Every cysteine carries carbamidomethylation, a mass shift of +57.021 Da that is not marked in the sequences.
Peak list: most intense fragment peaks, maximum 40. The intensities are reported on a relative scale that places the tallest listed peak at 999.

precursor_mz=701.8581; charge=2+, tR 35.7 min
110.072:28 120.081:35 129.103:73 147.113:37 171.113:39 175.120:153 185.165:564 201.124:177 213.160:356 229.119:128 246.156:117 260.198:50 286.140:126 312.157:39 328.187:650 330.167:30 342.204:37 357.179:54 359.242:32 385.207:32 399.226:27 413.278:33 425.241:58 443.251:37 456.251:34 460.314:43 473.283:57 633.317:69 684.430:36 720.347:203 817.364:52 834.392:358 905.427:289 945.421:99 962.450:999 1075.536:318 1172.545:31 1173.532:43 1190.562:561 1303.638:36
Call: VLDLGANSCNIAR
Confidence in the match: 99%
Next best: none found
Modifications: only the fixed ones
Elemental formula: C57H99N19O20S
Precursor mass error: -1.3 ppm
Explained intensity: 91%
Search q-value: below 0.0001
Source protein: Methyltransferase type 11 domain-containing protein (FUG_LOCUS258093, A0A4U9FD98)
Protein's organism: Gibberella zeae
Order not fixed by the main ion series: none
Ions assigned: y1 = 175.120; y2 = 246.156; y3 = 359.242; y4 = 473.283; y5 = 633.317; y6 = 720.347; y7 = 834.392; y8 = 905.427; y9 = 962.450; y10 = 1075.536; y11 = 1190.562; y12 = 1303.638; b2 = 213.160; b3 = 328.187; y7-17 = 817.364; y9-17 = 945.421; y11-18 = 1172.545; y11-17 = 1173.532; a2 = 185.165; int(LG) = 171.113; int(LD-28) = 201.124; int(LD) = 229.119; int(DLG) = 286.140; int(LDL) = 342.204; int(DLGA) = 357.179; int(LDLG) = 399.226

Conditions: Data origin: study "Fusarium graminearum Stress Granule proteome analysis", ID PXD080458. The sample comes from Fusarium graminearum. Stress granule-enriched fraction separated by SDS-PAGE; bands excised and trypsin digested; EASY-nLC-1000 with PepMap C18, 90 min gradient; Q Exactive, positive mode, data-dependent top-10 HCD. Sample details: extract: stress granule-enriched fraction. Protease: trypsin. Acquisition was done on Q Exactive.